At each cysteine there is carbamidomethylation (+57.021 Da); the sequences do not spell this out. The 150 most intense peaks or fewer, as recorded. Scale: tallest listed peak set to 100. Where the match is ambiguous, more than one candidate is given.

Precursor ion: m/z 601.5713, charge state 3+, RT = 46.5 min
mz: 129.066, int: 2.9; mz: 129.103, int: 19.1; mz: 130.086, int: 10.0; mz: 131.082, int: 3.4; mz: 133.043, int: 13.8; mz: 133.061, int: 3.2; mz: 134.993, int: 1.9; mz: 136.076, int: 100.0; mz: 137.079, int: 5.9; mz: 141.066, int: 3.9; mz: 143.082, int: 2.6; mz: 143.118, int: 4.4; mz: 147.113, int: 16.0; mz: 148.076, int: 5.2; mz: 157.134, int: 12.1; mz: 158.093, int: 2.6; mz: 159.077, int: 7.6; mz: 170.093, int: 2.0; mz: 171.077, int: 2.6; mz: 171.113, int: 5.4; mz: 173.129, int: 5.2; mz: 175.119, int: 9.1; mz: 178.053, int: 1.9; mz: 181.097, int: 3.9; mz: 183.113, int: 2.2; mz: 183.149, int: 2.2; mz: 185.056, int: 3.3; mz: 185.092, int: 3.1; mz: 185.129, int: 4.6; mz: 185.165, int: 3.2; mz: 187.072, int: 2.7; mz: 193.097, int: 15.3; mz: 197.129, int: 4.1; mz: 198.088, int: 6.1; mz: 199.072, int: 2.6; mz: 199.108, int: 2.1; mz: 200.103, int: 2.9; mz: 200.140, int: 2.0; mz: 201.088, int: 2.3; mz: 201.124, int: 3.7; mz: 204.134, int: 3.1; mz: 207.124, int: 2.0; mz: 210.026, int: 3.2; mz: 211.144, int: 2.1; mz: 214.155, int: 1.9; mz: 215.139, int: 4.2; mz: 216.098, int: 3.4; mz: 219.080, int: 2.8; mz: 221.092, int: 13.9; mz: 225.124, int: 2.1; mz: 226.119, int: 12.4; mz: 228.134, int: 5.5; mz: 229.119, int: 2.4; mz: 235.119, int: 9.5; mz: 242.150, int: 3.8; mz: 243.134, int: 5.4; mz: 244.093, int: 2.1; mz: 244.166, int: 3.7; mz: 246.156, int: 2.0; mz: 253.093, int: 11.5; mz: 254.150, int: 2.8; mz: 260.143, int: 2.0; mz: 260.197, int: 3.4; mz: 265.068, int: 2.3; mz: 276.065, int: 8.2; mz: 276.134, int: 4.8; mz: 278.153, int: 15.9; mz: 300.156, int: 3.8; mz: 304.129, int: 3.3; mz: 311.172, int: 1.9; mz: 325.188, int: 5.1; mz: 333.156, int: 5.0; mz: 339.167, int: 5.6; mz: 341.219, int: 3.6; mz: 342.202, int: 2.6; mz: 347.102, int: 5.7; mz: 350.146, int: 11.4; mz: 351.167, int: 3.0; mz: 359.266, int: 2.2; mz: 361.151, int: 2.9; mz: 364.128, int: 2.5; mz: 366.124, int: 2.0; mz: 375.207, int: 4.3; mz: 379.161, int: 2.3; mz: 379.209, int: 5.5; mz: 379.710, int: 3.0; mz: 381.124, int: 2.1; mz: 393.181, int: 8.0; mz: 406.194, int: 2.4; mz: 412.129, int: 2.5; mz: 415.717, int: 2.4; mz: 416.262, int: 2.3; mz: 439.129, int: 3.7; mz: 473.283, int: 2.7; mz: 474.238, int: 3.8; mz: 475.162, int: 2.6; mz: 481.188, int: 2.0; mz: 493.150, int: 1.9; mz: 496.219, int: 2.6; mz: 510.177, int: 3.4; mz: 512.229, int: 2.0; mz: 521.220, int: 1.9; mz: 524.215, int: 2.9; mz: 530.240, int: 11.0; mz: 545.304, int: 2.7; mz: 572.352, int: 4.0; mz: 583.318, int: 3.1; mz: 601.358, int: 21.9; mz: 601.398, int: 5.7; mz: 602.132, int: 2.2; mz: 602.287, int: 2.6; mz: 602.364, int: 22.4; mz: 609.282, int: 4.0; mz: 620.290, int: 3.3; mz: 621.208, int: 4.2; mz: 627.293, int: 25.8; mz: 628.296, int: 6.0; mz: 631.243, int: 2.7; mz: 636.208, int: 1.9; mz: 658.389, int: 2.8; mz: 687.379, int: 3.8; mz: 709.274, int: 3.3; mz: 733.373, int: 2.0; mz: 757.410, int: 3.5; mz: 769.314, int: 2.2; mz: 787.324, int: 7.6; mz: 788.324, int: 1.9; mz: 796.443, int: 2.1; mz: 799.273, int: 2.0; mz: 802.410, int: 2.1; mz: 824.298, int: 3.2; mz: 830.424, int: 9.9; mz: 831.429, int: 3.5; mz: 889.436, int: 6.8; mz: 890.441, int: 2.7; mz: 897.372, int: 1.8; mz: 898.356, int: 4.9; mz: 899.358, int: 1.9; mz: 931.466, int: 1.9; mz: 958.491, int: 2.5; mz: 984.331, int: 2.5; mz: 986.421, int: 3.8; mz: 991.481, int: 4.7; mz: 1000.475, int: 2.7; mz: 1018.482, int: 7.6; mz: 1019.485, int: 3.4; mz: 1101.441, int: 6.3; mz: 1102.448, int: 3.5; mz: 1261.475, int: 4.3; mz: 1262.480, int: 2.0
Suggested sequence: YGTGYCDAQCPHDMK
P(correct): 0.99
Also possible: none
Elemental formula: C74H107N21O26S3; Monoisotopic mass: 1801.6858 Da; Error: +3.5 ppm; Share of listed intensity explained: 52%; Bond coverage: 11 of 14; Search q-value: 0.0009; Neutral mass: 1801.692 Da
Labelled peaks: 129.103 y_1-H2O; 130.086 y_1-NH3; 131.082 internal GT-CO; 133.043 C(cam) immonium; 136.076 Y immonium; 137.079 Y immonium isotope; 141.066 internal GT-H2O; 147.113 y_1; 159.077 internal GT; 187.072 internal DA; 193.097 a_2; 198.088 internal GTG-H2O; 200.103 internal AQ; 207.124 internal PH-CO; 216.098 internal GTG; 221.092 b_2; 235.119 internal PH; 253.093 internal HD; 260.143 y_2-H2O; 276.065 internal CD; 278.153 y_2; 304.129 b_3-H2O; 347.102 internal CDA; 350.146 internal PHD; 351.167 a_4; 361.151 b_4-H2O; 379.161 b_4; 381.124 internal GYC; 393.181 y_3; 439.129 internal YCD; 475.162 internal CDAQ; 481.188 internal PHDM; 510.177 internal CPHD; 512.229 y_4-H2O; 524.215 b_5-H2O; 530.240 y_4; 609.282 y_5-H2O; 627.293 y_5; 628.296 y_5 isotope; 631.243 y_10 2+; 769.314 y_6-H2O; 787.324 y_6; 788.324 y_6 isotope; 799.273 b_7-H2O; 897.372 y_7-H2O; 898.356 y_7-NH3; 899.358 y_7-NH3 isotope; 986.421 y_8; 1101.441 y_9; 1102.448 y_9 isotope; 1261.475 y_10; 1262.480 y_10 isotope

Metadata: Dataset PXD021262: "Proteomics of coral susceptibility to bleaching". The sample: organism: Montipora capitata; material: coral tissue and skeletal matrix. The peptides result from digestion with trypsin. Acquired on Q Exactive with HCD.